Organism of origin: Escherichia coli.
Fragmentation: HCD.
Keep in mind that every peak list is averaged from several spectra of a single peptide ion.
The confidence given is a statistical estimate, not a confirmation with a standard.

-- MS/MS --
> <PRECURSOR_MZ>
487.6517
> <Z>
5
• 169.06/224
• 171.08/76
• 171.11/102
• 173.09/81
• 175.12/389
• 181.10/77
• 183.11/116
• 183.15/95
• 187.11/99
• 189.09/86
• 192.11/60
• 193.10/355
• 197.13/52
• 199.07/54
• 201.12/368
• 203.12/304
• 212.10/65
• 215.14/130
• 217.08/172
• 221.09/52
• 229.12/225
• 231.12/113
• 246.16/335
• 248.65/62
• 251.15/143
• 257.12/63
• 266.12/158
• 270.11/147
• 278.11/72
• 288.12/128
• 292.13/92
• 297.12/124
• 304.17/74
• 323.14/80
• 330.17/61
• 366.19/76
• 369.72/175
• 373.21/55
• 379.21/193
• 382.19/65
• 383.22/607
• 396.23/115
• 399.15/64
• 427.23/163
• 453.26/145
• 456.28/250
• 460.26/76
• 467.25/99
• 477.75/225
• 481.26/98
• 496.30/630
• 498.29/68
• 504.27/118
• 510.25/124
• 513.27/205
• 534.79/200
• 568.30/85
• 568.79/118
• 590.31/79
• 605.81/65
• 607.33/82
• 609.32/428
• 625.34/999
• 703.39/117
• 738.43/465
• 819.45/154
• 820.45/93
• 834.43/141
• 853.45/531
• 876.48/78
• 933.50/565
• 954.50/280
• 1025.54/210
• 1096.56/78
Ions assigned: y1 +R (175.12); y2 +A (246.16); y3 +H (383.22); y3++ (192.11); y4 +I (496.30); y4++ (248.65); y5 +E (625.34); y6 +I (738.43); y6++ (369.72); y7 +D (853.45); y7++ (427.23); y8 +T (954.50); y8++ (477.75); y9 +A (1025.54); y9++ (513.27); y11++ +GQ (605.81); b2 +VM (231.12); b4 +IH (481.26); b5 +Q (609.32); b7 +PL (819.45); b8 +G (876.48); b9 +G (933.50); b9++ (467.25); b10 +Y (1096.56); y3-NH3 (366.19); y5-H2O (607.33); y5-H2O++ (304.17); y9-H2O++ (504.27); y10-H2O++ (568.30); y10-NH3++ (568.79); a2 (203.12); a4 (453.26); int LG (171.11); int AT (173.09); int TD-CO (189.09); int GY-CO (193.10); int TD-H2O (199.07); int DI-CO (201.12); int TD (217.08); int GY (221.09); int DI (229.12); int IH (251.15); int GQA (257.12); int HQ (266.12); int ATD-H2O (270.11); int GGY (278.11); int ATD (288.12); int YQ (292.13); int TDI (330.17); int IHQ (379.21); int MIH (382.19); int MIHQ (510.25); b7 13C (820.45)
Candidates, best first: {"VMIHQPLGGYQGQATDIEIHAR": "99%"}
Theoretical neutral mass: 2433.2223 Da
Bonds covered: 17 of 21